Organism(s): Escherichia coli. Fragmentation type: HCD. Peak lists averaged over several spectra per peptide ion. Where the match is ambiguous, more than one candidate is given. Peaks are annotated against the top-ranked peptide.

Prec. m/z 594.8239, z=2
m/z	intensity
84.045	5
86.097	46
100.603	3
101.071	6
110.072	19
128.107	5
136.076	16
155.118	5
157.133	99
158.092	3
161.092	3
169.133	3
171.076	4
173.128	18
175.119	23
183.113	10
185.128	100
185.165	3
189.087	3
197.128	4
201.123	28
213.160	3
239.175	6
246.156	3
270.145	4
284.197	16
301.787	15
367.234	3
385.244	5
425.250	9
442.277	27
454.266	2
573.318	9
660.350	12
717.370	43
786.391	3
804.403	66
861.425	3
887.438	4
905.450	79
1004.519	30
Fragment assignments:
| m/z | ion |
|---|---|
| 175.12 | y1 +R |
| 246.16 | y2 +A |
| 442.28 | y4 +PV |
| 573.32 | y5 +M |
| 660.35 | y6 +S |
| 717.37 | y7 +G |
| 804.40 | y8 +S |
| 905.45 | y9 +T |
| 1004.52 | y10 +V |
| 185.13 | b2 +AI |
| 284.20 | b3 +V |
| 385.24 | b4 +T |
| 158.09 | y1-NH3 |
| 425.25 | y4-NH3 |
| 786.39 | y8-H2O |
| 887.44 | y9-H2O |
| 367.23 | b4-H2O |
| 454.27 | b5-H2O |
| 157.13 | a2 |
| 161.09 | internal TS-CO |
| 169.13 | internal PV-CO |
| 171.08 | internal TS-H2O |
| 173.13 | internal VT-CO |
| 183.11 | internal VT-H2O |
| 185.17 | internal IV-CO |
| 189.09 | internal TS |
| 197.13 | internal PV |
| 201.12 | internal VT |
| 213.16 | internal IV |
| 86.10 | imm L/I |
Candidates, best first: {"AIVTSGSMPVAR": "99%"}
Chemical formula: C50H89N15O16S
Protein's organism: Escherichia coli
Residues whose order the peaks leave open: A1-I2, P9-V10